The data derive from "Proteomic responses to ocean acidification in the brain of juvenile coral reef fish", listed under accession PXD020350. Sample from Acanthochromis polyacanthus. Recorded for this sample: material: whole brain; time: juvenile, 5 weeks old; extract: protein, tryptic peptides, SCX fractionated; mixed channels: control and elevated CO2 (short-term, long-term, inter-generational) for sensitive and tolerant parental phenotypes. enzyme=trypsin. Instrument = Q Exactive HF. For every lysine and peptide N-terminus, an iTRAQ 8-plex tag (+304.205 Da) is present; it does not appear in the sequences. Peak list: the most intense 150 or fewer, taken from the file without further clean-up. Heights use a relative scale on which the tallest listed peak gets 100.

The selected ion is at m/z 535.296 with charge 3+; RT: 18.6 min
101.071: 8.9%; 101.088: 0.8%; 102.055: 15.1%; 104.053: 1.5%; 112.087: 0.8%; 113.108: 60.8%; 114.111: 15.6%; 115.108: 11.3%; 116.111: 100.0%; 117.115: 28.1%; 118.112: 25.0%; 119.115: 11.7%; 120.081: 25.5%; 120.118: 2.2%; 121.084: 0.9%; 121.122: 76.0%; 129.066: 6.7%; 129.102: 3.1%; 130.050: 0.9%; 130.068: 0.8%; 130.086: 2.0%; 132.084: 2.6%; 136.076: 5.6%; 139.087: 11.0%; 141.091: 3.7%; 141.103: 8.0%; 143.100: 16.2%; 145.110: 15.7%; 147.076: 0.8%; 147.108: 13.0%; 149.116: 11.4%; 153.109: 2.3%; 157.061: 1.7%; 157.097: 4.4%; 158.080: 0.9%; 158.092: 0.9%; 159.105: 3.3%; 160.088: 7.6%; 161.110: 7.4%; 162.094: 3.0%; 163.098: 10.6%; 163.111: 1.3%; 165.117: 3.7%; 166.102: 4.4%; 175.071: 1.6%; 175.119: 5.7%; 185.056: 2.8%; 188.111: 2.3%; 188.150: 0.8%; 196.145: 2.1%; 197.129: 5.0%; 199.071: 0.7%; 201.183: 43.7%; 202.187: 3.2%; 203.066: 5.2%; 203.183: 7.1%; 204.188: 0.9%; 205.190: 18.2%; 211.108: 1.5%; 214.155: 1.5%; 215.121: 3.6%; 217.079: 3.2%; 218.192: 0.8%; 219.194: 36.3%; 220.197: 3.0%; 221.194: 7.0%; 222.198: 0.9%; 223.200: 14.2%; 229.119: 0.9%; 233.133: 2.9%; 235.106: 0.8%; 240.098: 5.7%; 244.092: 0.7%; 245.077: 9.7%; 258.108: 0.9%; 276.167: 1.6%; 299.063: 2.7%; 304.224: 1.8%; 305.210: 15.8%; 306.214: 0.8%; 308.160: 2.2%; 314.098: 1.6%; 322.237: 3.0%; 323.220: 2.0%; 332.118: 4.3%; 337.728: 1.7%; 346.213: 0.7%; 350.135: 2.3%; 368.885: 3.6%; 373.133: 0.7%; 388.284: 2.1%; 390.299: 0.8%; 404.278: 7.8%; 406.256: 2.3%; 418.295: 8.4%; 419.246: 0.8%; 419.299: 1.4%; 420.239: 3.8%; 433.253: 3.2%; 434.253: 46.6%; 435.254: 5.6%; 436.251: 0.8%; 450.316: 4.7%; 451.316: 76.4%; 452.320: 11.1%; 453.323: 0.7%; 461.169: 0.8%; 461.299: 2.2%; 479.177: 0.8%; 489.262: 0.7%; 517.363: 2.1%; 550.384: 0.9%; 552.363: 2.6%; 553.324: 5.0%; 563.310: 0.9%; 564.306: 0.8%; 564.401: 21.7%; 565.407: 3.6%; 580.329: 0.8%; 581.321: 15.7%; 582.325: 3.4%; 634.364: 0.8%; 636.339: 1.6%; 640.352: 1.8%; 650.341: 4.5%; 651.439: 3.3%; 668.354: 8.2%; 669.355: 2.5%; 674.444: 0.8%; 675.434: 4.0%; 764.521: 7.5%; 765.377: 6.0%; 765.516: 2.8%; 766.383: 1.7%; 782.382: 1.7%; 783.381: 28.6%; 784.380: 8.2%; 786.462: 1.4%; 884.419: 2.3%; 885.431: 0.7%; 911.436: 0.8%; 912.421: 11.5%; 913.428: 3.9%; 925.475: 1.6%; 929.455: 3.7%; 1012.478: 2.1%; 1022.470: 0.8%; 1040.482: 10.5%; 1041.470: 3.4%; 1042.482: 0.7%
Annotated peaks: 451.316 = y(1), 564.401 = y(2), 434.253 = b(1), 581.321 = b(2), 668.354 = b(3), 783.381 = b(4), 912.421 = b(5), 1040.482 = b(6), 674.444 = y(3)-H2O, 675.434 = y(3)-NH3, 563.310 = b(2)-H2O, 650.341 = b(3)-H2O, 765.377 = b(4)-H2O, 1022.470 = b(6)-H2O, 406.256 = a(1), 553.324 = a(2), 640.352 = a(3), 350.135 = internal FSD, 373.133 = internal DEQ, 479.177 = internal FSDE, 101.071 = imm. Q, 102.055 = imm. E, 305.210 = tag ion, 113.108 = reporter ion, 114.111 = reporter ion, 115.108 = reporter ion, 116.111 = reporter ion, 117.115 = reporter ion, 118.112 = reporter ion, 119.115 = reporter ion, 120.118 = reporter ion, 121.122 = reporter ion, 306.214 = tag ion isotope, 435.254 = b(1) isotope, 452.320 = y(1) isotope, 453.323 = y(1) 2nd isotope, 565.407 = y(2) isotope, 582.325 = b(2) isotope, 669.355 = b(3) isotope, 766.383 = b(4)-H2O isotope, 784.380 = b(4) isotope, 913.428 = b(5) isotope
Peptide call: EFSDEQIK, probability 0.99
Mods: only the fixed ones; Matched intensity: 58%; Bonds covered: 7 of 7; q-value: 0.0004; Neutral mass: 1602.866 Da; Residues the ladder does not order: none